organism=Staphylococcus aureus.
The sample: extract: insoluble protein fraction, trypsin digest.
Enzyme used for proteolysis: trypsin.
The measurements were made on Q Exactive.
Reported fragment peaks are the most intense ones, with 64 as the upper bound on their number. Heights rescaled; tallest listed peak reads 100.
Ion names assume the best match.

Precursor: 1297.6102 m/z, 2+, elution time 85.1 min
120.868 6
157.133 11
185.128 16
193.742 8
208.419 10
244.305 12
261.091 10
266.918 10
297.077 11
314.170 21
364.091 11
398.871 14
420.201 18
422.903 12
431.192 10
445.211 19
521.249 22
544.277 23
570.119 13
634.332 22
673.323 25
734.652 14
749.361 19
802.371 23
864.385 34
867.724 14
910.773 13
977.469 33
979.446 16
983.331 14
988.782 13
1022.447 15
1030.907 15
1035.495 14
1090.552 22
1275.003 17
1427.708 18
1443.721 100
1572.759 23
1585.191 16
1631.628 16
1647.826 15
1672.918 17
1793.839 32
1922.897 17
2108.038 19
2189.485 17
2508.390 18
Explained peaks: y3 420.201 | y4 521.249 | y5 634.332 | y6 749.361 | y7 864.385 | y8 977.469 | y9 1090.552 | y12 1443.721 | y13 1572.759 | b2 185.128 | b3 314.170 | b4 445.211 | b5 544.277 | b6 673.323 | b9 1022.447 | a2 157.133 | int. EM 261.091
Interpretation: AIEMVEEGYEPQQIIDDLTNMR (99%)
Modified residues: none
Chemical formula: C110H176N28O40S2
Calculated monoisotopic mass: 2593.2040 Da
Mass error: +0.7 ppm
Matched intensity: 49%
Bond coverage: 14 of 21
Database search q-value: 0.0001
Measured neutral mass: 2593.206 Da
Stretches of unproven order: A1-I2, E7-Y9, P11-Q13, N20-R22